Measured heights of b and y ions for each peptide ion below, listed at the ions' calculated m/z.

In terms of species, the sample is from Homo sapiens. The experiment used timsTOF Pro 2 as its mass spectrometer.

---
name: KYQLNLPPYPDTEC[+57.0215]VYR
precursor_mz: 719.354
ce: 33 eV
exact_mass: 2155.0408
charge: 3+
x: [292.166, 429.248, 520.229, 597.281, 601.761, 647.351, 665.346, 698.814, 760.435, 812.377, 827.372, 932.949, 942.399, 1014.480, 1039.451, 1117.604, 1396.620]
h: [0.75, 0.70, 0.07, 0.63, 0.92, 0.35, 0.07, 1.00, 0.73, 0.66, 0.26, 0.61, 0.67, 0.74, 0.42, 0.08, 0.08]
ann: ["b2", "b7++", "y8++", "y4", "y9++", "b5", "b11++", "y11++", "b6", "y13++", "y6", "y15++", "y7", "y16++", "y8", "b9", "y11"]

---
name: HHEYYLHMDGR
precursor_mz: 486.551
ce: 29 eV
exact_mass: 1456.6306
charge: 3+
x: [275.125, 308.137, 347.167, 404.168, 422.193, 478.208, 490.722, 527.742, 567.231, 592.264, 613.756, 615.267, 642.267, 660.793, 728.351, 730.294, 843.378, 891.414, 1054.478, 1183.520]
h: [0.30, 0.46, 0.43, 0.50, 0.38, 1.00, 0.45, 0.27, 0.24, 0.18, 0.33, 0.68, 0.27, 0.32, 0.20, 0.63, 0.29, 0.18, 0.23, 0.20]
ann: ["b2", "y5++", "y3", "b3", "b6++", "y4", "b7++", "y8++", "b4", "y9++", "b9++", "y5", "b10++", "y10++", "y6", "b5", "b6", "y7", "y8", "y9"]

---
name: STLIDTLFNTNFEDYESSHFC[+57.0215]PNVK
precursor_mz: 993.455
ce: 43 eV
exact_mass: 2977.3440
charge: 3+
x: [302.171, 360.224, 415.255, 451.221, 457.277, 530.282, 617.308, 631.330, 744.414, 764.376, 806.341, 879.875, 891.482, 901.435, 936.896, 987.420, 988.467, 1005.525, 1044.442, 1075.499, 1117.976, 1174.518, 1204.542, 1225.042, 1282.555, 1339.097, 1482.632]
h: [0.09, 0.40, 0.32, 0.38, 0.67, 0.12, 0.41, 0.35, 0.61, 0.45, 0.57, 0.24, 0.16, 0.22, 0.27, 0.58, 0.61, 0.10, 1.00, 0.30, 0.85, 0.30, 0.27, 0.22, 0.55, 0.21, 0.24]
ann: ["b3", "y3", "b4", "y7++", "y4", "b5", "y5", "b6", "b7", "y6", "y13++", "y14++", "b8", "y7", "y15++", "y16++", "y8", "b9", "y17++", "y9", "y18++", "y19++", "y10", "y20++", "y21++", "y22++", "y12"]

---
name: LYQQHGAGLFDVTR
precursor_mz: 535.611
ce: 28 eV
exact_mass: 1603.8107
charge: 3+
x: [276.167, 375.235, 399.698, 405.213, 428.209, 490.262, 536.780, 637.330, 664.839, 665.333, 727.352, 746.371, 750.414, 798.389, 807.436, 855.411, 878.473, 935.495, 968.495, 1072.553]
h: [0.43, 0.28, 0.88, 0.58, 0.70, 0.47, 0.35, 0.63, 1.00, 0.71, 0.74, 0.50, 0.33, 0.31, 0.90, 0.67, 0.52, 0.61, 0.28, 0.42]
ann: ["y2", "y3", "b7++", "b3", "b8++", "y4", "y10++", "y5", "y12++", "b12++", "b6", "y13++", "y6", "b7", "y7", "b8", "y8", "y9", "b9", "y10"]

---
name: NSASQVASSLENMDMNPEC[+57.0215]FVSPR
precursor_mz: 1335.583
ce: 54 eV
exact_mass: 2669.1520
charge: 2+
x: [272.172, 359.204, 458.272, 587.278, 605.341, 658.315, 745.348, 765.371, 894.414, 991.467, 1074.506, 1105.510, 1188.549, 1319.590, 1351.577]
h: [1.00, 0.42, 0.53, 0.39, 0.38, 0.32, 0.59, 0.54, 0.38, 0.44, 0.53, 0.48, 0.54, 0.46, 0.47]
ann: ["y2", "y3", "y4", "b6", "y5", "b7", "b8", "y6", "y7", "y8", "b11", "y9", "b12", "b13", "y11"]

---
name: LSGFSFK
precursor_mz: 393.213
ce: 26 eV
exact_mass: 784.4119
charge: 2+
x: [294.181, 381.213, 528.282, 585.303, 672.335]
h: [0.13, 0.26, 0.24, 0.56, 1.00]
ann: ["y2", "y3", "y4", "y5", "y6"]

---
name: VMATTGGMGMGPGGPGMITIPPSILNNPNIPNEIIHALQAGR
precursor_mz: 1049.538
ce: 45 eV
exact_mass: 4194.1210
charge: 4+
x: [232.140, 504.249, 554.317, 615.357, 659.865, 749.332, 752.416, 806.354, 878.976, 935.998, 937.394, 978.584, 994.415, 1141.124, 1148.490, 1189.651, 1205.511, 1296.716]
h: [0.07, 0.64, 0.07, 0.59, 0.49, 0.50, 0.60, 0.61, 0.69, 0.65, 0.43, 0.35, 0.15, 0.28, 0.07, 1.00, 0.15, 0.62]
ann: ["y2", "b5", "y10++", "y6", "y12++", "b8", "y7", "b9", "y16++", "y17++", "b10", "y9", "b11", "y21++", "b13", "y22++", "b14", "y24++"]

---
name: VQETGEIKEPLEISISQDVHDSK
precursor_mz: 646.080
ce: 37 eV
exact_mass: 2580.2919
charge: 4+
x: [458.212, 486.231, 558.270, 585.299, 644.289, 677.348, 700.326, 784.402, 828.385, 912.971, 915.417, 969.513, 1014.510, 1028.501, 1115.533, 1228.617, 1241.619, 1353.690, 1357.659]
h: [0.62, 0.95, 0.75, 0.45, 0.57, 0.39, 0.84, 1.00, 0.33, 0.61, 0.87, 0.33, 0.48, 0.29, 0.29, 0.35, 0.06, 0.06, 0.29]
ann: ["y8++", "y4", "y10++", "y5", "b6", "b12++", "y6", "y14++", "y7", "y16++", "y8", "y17++", "b9", "y9", "y10", "y11", "y22++", "b12", "y12"]

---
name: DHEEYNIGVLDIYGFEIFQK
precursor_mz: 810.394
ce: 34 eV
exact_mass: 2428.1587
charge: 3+
x: [253.093, 422.240, 479.699, 529.233, 643.288, 674.242, 781.362, 788.285, 811.435, 868.456, 901.369, 947.928, 958.390, 1031.520, 1057.458, 1144.604, 1259.631, 1285.570]
h: [0.07, 0.48, 0.88, 0.64, 0.57, 0.30, 0.92, 1.00, 0.31, 0.15, 0.39, 0.58, 0.76, 0.65, 0.74, 0.53, 0.47, 0.43]
ann: ["b2", "y3", "b8++", "b9++", "b11++", "b5", "b13++", "b6", "y6", "y7", "b7", "b16++", "b8", "y8", "b9", "y9", "y10", "b11"]

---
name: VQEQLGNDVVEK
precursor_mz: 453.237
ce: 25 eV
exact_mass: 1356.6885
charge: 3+
x: [375.224, 474.292, 598.320, 884.411, 983.479]
h: [1.00, 0.63, 0.88, 0.50, 0.79]
ann: ["y3", "y4", "b5", "b8", "b9"]

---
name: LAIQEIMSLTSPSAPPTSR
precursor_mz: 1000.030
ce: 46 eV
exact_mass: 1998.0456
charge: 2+
x: [426.271, 460.251, 555.314, 557.304, 628.341, 668.398, 715.373, 799.438, 812.426, 886.470, 899.458, 999.554, 1000.506, 1100.602, 1113.590, 1187.634, 1200.622, 1331.662, 1442.756, 1444.746, 1573.789]
h: [0.14, 0.18, 0.19, 1.00, 0.13, 0.34, 0.24, 0.30, 0.52, 0.23, 0.36, 0.22, 0.47, 0.15, 0.05, 0.21, 0.12, 0.23, 0.13, 0.23, 0.12]
ann: ["b4", "y4", "b5", "y5", "y6", "b6", "y7", "b7", "y8", "b8", "y9", "b9", "y10", "b10", "y11", "b11", "y12", "y13", "b14", "y14", "y15"]

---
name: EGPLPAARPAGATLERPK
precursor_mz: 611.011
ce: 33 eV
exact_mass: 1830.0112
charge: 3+
x: [400.267, 480.767, 598.349, 633.867, 636.335, 642.393, 669.386, 717.912, 743.441, 774.454, 794.434, 822.981, 942.537, 1039.589, 1088.585]
h: [0.31, 0.03, 0.34, 0.32, 0.03, 0.33, 0.30, 1.00, 0.21, 0.20, 0.16, 0.21, 0.27, 0.15, 0.24]
ann: ["y3", "b10++", "y11++", "y12++", "b7", "y5", "y13++", "y14++", "y6", "y15++", "b16++", "y16++", "y9", "y10", "b12"]

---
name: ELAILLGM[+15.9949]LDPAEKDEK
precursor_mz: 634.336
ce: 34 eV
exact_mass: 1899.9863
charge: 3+
x: [276.155, 391.182, 408.709, 427.255, 466.222, 519.277, 596.282, 624.792, 648.320, 681.334, 710.445, 737.877, 794.419, 816.410, 829.937, 877.948, 886.479, 931.437, 1044.521, 1248.578, 1361.662, 1382.724]
h: [0.82, 0.27, 0.24, 0.69, 0.07, 0.53, 0.37, 0.90, 0.72, 1.00, 0.07, 0.63, 0.60, 0.27, 0.64, 0.58, 0.35, 0.66, 0.58, 0.32, 0.76, 0.07]
ann: ["y2", "y3", "y7++", "b4", "y8++", "y4", "y10++", "y11++", "y5", "y12++", "b7", "y13++", "y14++", "y7", "y15++", "b16++", "y16++", "y8", "y9", "y11", "y12", "b13"]

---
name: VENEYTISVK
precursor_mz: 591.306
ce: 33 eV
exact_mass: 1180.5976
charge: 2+
x: [472.204, 547.345, 710.408, 839.451, 953.494, 1082.536]
h: [0.55, 0.74, 0.81, 1.00, 0.70, 0.45]
ann: ["b4", "y5", "y6", "y7", "y8", "y9"]